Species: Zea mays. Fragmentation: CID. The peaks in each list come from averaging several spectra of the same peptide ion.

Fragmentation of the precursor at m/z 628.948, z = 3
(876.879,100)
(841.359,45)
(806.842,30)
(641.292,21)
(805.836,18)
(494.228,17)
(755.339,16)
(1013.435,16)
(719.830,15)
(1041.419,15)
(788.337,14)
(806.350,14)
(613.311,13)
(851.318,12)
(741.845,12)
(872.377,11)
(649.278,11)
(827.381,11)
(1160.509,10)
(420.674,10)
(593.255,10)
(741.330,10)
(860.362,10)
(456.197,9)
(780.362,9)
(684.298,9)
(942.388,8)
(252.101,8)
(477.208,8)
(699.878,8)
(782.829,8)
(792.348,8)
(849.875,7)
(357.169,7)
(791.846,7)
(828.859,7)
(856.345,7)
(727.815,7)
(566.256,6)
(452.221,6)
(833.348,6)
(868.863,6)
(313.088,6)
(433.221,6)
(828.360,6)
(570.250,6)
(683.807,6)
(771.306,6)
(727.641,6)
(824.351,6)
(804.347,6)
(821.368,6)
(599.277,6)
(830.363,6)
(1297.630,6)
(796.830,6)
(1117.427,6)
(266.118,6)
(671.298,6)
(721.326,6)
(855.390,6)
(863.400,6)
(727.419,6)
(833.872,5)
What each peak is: y8 (872.377) | y14²⁺ (821.368) | b4 (494.228) | b5 +F (641.292) | b6 +W (827.381) | b7 +D (942.388) | b8 +A (1013.435) | b9 +F (1160.509) | b10²⁺ +H (649.278) | b12²⁺ +PS (741.330) | b13²⁺ +E (805.836) | b14²⁺ +A (841.359) | b15²⁺ +A (876.879) | y6-H2O (570.250) | y10-NH3 (1041.419) | b4-NH3 (477.208) | b13-H2O²⁺ (796.830) | internal QH (266.118) | internal PSEAA (456.197) | b13²⁺ 13C (806.350)
Peptide: DQHIFWDAFHPSEAAN (secure, 99%)
Mods: none
Matched intensity: 49%
Order not fixed by the main ion series: D1-Q2, H3-I4, P11-S12